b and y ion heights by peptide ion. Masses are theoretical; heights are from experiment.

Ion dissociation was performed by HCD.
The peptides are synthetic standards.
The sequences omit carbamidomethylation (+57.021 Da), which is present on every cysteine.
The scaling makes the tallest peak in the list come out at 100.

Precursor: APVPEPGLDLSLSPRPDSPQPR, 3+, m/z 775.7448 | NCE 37
(169.10, 89) = b2
(175.12, 4) = y1
(268.17, 20) = b3
(272.17, 8) = y2
(365.22, 2) = b4
(494.26, 2) = b5
(497.28, 7) = y4
(525.28, 3) = y9^2
(568.79, 7) = y10^2
(584.32, 86) = y5
(625.34, 5) = y11^2
(668.85, 16) = y12^2
(725.39, 61) = y13^2
(782.91, 20) = y14^2
(796.39, 9) = y7
(839.45, 10) = y15^2
(867.96, 24) = y16^2
(916.49, 100) = y17^2
(981.01, 7) = y18^2
(989.53, 1) = b10
(1029.53, 58) = y19^2
(1049.55, 1) = y9
(1076.56, 1) = b11
(1079.07, 5) = y20^2
(1249.66, 8) = y11
(1336.70, 1) = y12

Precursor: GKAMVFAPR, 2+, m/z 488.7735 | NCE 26
(175.12, 3) = y1
(186.12, 42) = b2
(257.16, 12) = b3
(272.17, 6) = y2
(343.21, 10) = y3
(388.20, 13) = b4
(460.26, 5) = y8^2
(487.27, 12) = b5
(490.28, 47) = y4
(589.35, 41) = y5
(634.34, 2) = b6
(705.38, 3) = b7
(720.39, 53) = y6
(791.42, 100) = y7
(802.43, 1) = b8

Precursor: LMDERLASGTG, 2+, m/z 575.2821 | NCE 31
(177.09, 26) = y2
(234.11, 8) = y3
(245.13, 18) = b2
(321.14, 4) = y4
(360.16, 6) = b3
(392.18, 2) = y5
(458.73, 2) = b8^2
(487.24, 2) = b9^2
(505.26, 1) = y6
(537.77, 3) = b10^2
(645.30, 9) = b5
(661.36, 6) = y7
(758.39, 8) = b6
(790.41, 19) = y8
(829.42, 31) = b7
(905.43, 100) = y9
(916.46, 18) = b8
(973.48, 31) = b9
(1036.47, 29) = y10

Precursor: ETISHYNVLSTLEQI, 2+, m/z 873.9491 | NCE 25
(132.10, 6) = y1
(231.10, 3) = b2
(260.16, 66) = y2
(344.18, 8) = b3
(389.20, 28) = y3
(431.21, 15) = b4
(472.73, 5) = b8^2
(502.29, 8) = y4
(529.27, 21) = b9^2
(568.27, 7) = b5
(572.79, 5) = b10^2
(603.33, 13) = y5
(623.31, 13) = b11^2
(679.85, 9) = b12^2
(690.37, 16) = y6
(731.34, 11) = b6
(744.37, 28) = b13^2
(803.45, 12) = y7
(808.40, 10) = b14^2
(845.38, 13) = b7
(944.45, 63) = b8
(1057.53, 100) = b9
(1144.56, 36) = b10
(1245.61, 26) = b11
(1358.70, 28) = b12
(1487.74, 58) = b13

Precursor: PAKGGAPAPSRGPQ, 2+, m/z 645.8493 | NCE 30
(169.10, 8) = b2
(244.13, 1) = y2
(297.19, 20) = b3
(301.15, 2) = y3
(354.21, 5) = b4
(411.24, 4) = b5
(482.27, 50) = b6
(544.28, 1) = y5
(561.80, 62) = y12^2
(572.81, 2) = b13^2
(579.32, 2) = b7
(597.32, 16) = y13^2
(641.34, 17) = y6
(650.36, 8) = b8
(712.37, 3) = y7
(809.43, 100) = y8
(880.46, 9) = y9
(937.48, 12) = y10
(994.51, 47) = y11
(1047.57, 1) = b12
(1122.60, 3) = y12
(1193.64, 2) = y13

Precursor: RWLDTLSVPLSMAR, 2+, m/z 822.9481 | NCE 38
(175.12, 100) = y1
(343.19, 10) = b2
(464.23, 11) = y4
(571.30, 73) = b4
(674.37, 24) = y6
(860.47, 13) = y8
(872.46, 14) = b7
(971.53, 36) = b8
(973.55, 13) = y9
(1074.60, 60) = y10
(1189.62, 12) = y11
(1302.71, 23) = y12
(1488.79, 20) = y13

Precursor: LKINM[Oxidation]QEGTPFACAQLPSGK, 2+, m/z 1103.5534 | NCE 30
(204.13, 4) = y2
(242.19, 7) = b2
(291.17, 4) = y3
(355.27, 3) = b3
(388.22, 100) = y4
(501.30, 20) = y5
(616.35, 2) = b5
(629.36, 5) = y6
(700.40, 7) = y7
(744.41, 4) = b6
(789.38, 3) = b14^2
(853.41, 4) = b15^2
(860.43, 10) = y8
(873.45, 7) = b7
(909.95, 4) = b16^2
(926.42, 2) = y17^2
(931.47, 7) = y9
(1031.52, 17) = b9
(1047.01, 3) = y19^2
(1078.54, 3) = y10
(1175.59, 38) = y11
(1275.64, 4) = b11
(1276.64, 4) = y12
(1333.66, 13) = y13
(1346.68, 4) = b12
(1462.70, 6) = y14
(1506.71, 3) = b13
(1577.75, 2) = b14
(1590.76, 5) = y15
(1705.80, 6) = b15
(1818.89, 17) = b16
(1851.84, 2) = y17

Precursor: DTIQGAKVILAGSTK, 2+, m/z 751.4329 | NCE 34
(147.11, 30) = y1
(217.08, 54) = b2
(248.16, 35) = y2
(330.17, 18) = b3
(335.19, 20) = y3
(392.21, 39) = y4
(458.22, 8) = b4
(463.25, 52) = y5
(515.25, 11) = b5
(522.82, 10) = y11^2
(576.34, 52) = y6
(586.28, 13) = b6
(586.85, 27) = y12^2
(643.40, 27) = y13^2
(689.42, 49) = y7
(693.92, 17) = y14^2
(714.38, 1) = b7
(788.49, 54) = y8
(813.45, 25) = b8
(916.58, 44) = y9
(926.53, 20) = b9
(987.62, 23) = y10
(1039.61, 7) = b10
(1044.64, 100) = y11
(1110.65, 4) = b11
(1167.67, 3) = b12
(1172.70, 34) = y12
(1285.78, 6) = y13

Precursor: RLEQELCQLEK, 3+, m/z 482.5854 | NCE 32
(147.11, 21) = y1
(259.15, 2) = y4^2
(264.15, 2) = b4^2
(270.19, 24) = b2
(276.16, 11) = y2
(328.67, 4) = b5^2
(339.17, 4) = y5^2
(385.21, 2) = b6^2
(389.24, 19) = y3
(395.71, 3) = y6^2
(399.24, 50) = b3
(465.23, 1) = b7^2
(517.30, 14) = y4
(527.29, 55) = b4
(656.34, 100) = b5
(677.33, 82) = y5
(769.42, 16) = b6
(790.41, 25) = y6
(919.46, 6) = y7
(929.45, 2) = b7
(1057.51, 3) = b8

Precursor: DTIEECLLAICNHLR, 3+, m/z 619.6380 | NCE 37
(175.12, 16) = y1
(217.08, 17) = b2
(288.20, 12) = y2
(330.17, 1) = b3
(350.17, 5) = y5^2
(406.71, 6) = y6^2
(425.26, 7) = y3
(442.23, 5) = y7^2
(459.21, 2) = b4
(498.77, 7) = y8^2
(539.30, 13) = y4
(555.32, 2) = y9^2
(635.33, 6) = y10^2
(699.34, 56) = y5
(699.85, 2) = y11^2
(812.42, 52) = y6
(883.46, 100) = y7
(996.54, 60) = y8
(1109.62, 21) = y9
(1269.66, 8) = y10
(1398.70, 2) = y11

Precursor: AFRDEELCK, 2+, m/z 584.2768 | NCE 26
(147.11, 39) = y1
(219.11, 2) = b2
(307.14, 60) = y2
(375.21, 5) = b3
(420.23, 22) = y3
(431.21, 7) = b7^2
(490.24, 15) = b4
(548.76, 2) = y8^2
(549.27, 10) = y4
(619.28, 12) = b5
(678.31, 10) = y5
(748.33, 63) = b6
(793.34, 8) = y6
(861.41, 100) = b7
(1021.44, 54) = b8

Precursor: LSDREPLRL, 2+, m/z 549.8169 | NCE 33
(201.12, 2) = b2
(392.25, 12) = y6^2
(449.76, 1) = y7^2
(472.25, 3) = b4
(484.27, 10) = b8^2
(493.27, 100) = y8^2
(498.34, 9) = y4
(601.29, 6) = b5
(627.38, 3) = y5
(811.43, 4) = b7

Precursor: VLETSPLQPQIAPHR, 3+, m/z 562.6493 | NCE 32
(175.12, 8) = y1
(205.12, 2) = y3^2
(213.16, 24) = b2
(312.18, 1) = y2
(342.20, 4) = b3
(361.21, 1) = y6^2
(409.23, 24) = y3
(409.74, 25) = y7^2
(443.25, 2) = b4
(473.76, 2) = y8^2
(480.27, 22) = y4
(530.28, 5) = b5
(578.83, 19) = y10^2
(593.35, 19) = y5
(622.35, 6) = y11^2
(627.33, 4) = b6
(672.87, 1) = y12^2
(721.41, 7) = y6
(737.39, 2) = y13^2
(740.42, 2) = b7
(818.46, 100) = y7
(868.48, 2) = b8
(946.52, 8) = y8
(1059.61, 2) = y9
(1156.66, 4) = y10